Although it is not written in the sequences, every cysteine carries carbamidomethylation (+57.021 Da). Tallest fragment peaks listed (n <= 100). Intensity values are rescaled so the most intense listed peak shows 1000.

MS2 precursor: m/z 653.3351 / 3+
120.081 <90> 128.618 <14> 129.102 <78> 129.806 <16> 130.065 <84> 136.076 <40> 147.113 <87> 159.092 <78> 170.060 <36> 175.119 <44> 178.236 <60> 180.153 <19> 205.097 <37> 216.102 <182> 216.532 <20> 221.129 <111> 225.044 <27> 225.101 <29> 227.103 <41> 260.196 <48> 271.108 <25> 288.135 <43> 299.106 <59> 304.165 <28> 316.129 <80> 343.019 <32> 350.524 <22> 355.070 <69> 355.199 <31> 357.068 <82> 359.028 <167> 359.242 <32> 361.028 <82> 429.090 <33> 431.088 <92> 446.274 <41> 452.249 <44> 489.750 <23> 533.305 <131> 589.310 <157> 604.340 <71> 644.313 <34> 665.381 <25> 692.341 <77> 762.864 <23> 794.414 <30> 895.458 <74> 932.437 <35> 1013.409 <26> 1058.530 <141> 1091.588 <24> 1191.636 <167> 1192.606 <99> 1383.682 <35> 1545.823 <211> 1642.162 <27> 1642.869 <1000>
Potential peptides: {"WEPPEKPGGTVDLYEIK": "strong, 90%"}
Bonds covered: 6 of 16
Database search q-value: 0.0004
Protein: Cytokine receptor (LOC113492128, A0A7E5VAE2)
Measured neutral mass: 1956.983 Da
Order not fixed by the main ion series: W1-E2, P4-K6, P7-D12, L13-E15
Ion assignments: y1-H2O = 129.102, immonium Y = 136.076, y1 = 147.113, immonium W = 159.092, y2 = 260.196, a2 = 288.135, b2 = 316.129, internal PEK = 355.199, internal PPEK = 452.249, y5 = 665.381, y11 = 1191.636, y14 = 1545.823, y15 = 1642.869

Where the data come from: The study's record names Spodoptera frugiperda and Trichoplusia ni. The proteins were cleaved with trypsin. Fragment peaks have been charge-reduced to 1+ wherever their charge could be determined.